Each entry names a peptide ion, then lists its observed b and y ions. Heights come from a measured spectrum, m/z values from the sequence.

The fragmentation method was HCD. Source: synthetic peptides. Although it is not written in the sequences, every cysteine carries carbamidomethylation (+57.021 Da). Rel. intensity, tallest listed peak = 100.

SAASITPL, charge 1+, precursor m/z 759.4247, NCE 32
132.102	2	y1
159.076	21	b2
229.155	100	y2
230.114	27	b3
317.146	36	b4
330.202	62	y3
430.230	12	b5
531.277	33	b6
628.330	2	b7

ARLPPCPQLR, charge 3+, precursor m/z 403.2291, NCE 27
175.119	15	y1
219.645	18	b4^2+
228.146	4	b2
257.161	15	y4^2+
268.171	9	b5^2+
288.203	5	y2
341.230	49	b3
348.187	4	b6^2+
416.262	5	y3
438.282	12	b4
513.314	100	y4
673.345	5	y5
695.366	6	b6
770.398	1	y6

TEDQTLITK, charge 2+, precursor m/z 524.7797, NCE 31
147.113	12	y1
231.098	47	b2
248.160	31	y2
346.124	9	b3
361.245	21	y3
474.183	2	b4
474.329	11	y4
575.376	21	y5
688.315	2	b6
703.435	17	y6
818.462	100	y7
947.504	14	y8

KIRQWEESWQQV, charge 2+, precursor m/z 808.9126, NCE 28
118.086	3	y1
242.186	2	b2
246.145	31	y2
374.203	11	y3
398.287	10	b3
485.759	3	b7^2+
526.346	7	b4
529.275	9	b8^2+
560.283	6	y4
622.315	23	b9^2+
647.315	3	y5
686.344	82	b10^2+
712.425	13	b5
750.373	100	b11^2+
776.357	2	y6
841.468	24	b6
970.510	32	b7
1057.542	19	b8
1243.622	31	b9
1371.680	30	b10
1375.639	3	y10

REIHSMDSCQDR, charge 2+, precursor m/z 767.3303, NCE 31
175.119	83	y1
665.267	100	y5
869.393	67	b7
1359.542	50	b11

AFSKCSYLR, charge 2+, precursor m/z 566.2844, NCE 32
175.119	23	y1
219.113	28	b2
288.203	6	y2
306.145	6	b3
413.716	24	y6^2+
434.240	2	b4
451.266	7	y3
457.232	53	y7^2+
530.766	30	y8^2+
538.298	32	y4
594.270	3	b5
681.302	4	b6
698.329	100	y5
826.424	25	y6
844.366	1	b7
913.456	74	y7
1060.524	3	y8

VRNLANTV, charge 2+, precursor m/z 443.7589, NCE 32
118.086	21	y1
219.134	28	y2
242.156	6	b4^2+
256.177	8	b2
277.674	5	b5^2+
334.696	2	b6^2+
370.220	20	b3
385.219	6	b7^2+
483.304	49	b4
554.341	76	b5
668.384	100	b6
769.432	16	b7
787.442	2	y7

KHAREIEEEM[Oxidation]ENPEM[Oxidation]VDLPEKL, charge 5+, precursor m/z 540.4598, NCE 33
132.102	13	y1
243.650	39	y4^2+
260.197	41	y2
266.161	3	b2
300.192	1	y5^2+
368.217	2	b6^2+
389.239	11	y3
423.868	5	b10^3+
432.738	5	b7^2+
466.882	2	b11^3+
486.292	100	y4
497.259	17	b8^2+
504.896	12	b12^3+
537.247	6	b13^3+
561.781	40	b9^2+
593.805	9	y10^2+
599.376	18	y5
635.298	28	b10^2+
699.820	18	b11^2+
714.403	8	y6
735.426	2	b6
756.841	59	b12^2+
864.469	4	b7
869.889	14	b14^2+
943.406	3	b15^2+
993.511	4	b8
1122.554	4	b9